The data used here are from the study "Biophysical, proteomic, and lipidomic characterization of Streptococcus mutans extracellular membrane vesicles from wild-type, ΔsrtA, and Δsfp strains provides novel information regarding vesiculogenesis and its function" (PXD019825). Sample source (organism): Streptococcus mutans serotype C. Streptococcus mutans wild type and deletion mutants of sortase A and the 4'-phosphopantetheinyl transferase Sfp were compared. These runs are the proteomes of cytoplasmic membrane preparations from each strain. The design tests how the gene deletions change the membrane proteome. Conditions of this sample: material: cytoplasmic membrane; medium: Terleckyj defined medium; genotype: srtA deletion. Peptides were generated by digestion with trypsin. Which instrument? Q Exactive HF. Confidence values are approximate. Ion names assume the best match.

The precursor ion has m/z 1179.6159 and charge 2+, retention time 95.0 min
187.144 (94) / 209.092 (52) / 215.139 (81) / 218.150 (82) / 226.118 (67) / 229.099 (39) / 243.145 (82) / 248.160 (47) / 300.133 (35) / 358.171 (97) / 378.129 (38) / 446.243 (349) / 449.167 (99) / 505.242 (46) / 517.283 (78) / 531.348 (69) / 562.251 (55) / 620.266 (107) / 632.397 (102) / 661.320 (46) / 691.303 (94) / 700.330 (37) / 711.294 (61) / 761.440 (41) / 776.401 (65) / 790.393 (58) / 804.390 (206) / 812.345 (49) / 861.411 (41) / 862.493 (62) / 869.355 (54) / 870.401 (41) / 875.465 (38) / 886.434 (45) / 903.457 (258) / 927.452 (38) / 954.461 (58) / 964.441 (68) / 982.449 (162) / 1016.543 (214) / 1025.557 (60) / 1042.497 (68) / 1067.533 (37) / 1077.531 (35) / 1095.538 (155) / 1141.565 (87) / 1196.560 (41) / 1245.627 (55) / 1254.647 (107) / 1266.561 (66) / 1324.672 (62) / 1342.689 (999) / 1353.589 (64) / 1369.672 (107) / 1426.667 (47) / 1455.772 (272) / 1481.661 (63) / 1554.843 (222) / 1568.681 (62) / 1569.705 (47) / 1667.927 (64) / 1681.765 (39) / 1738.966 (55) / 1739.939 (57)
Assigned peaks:
ion	m/z
y2	248.160
y5	531.348
y6	632.397
y7	761.440
y8	862.493
y9	1025.557
y11	1245.627
y12	1342.689
y13	1455.772
y14	1554.843
y15	1667.927
y16	1738.966
b2	243.145
b3	358.171
b4	505.242
b5	620.266
b6	691.303
b7	804.390
b8	903.457
b9	1016.543
y12-H2O	1324.672
b2-NH3	226.118
b8-NH3	886.434
b14-H2O^2	790.393
a8	875.465
int. IT-CO	187.144
int. IT	215.139
int. DFD	378.129
int. DFDA	449.167
int. PGYYTE	711.294
Peptide call: NKDFDAIVIPGYYTETGLITK
How sure: 99%
Other candidates: none in contention
PTMs: none
Formula: C109H168N24O34
Share of listed intensity explained: 61%
Bonds covered: 15 of 20
Source protein: ABC transporter substrate-binding protein (IGS65_000420, A0AAX1K2I9)
Protein positions: 230-250
Neutral mass: 2357.217 Da
Residues the ladder does not order: N1-K2, G11-Y12, G17-I19, T20-K21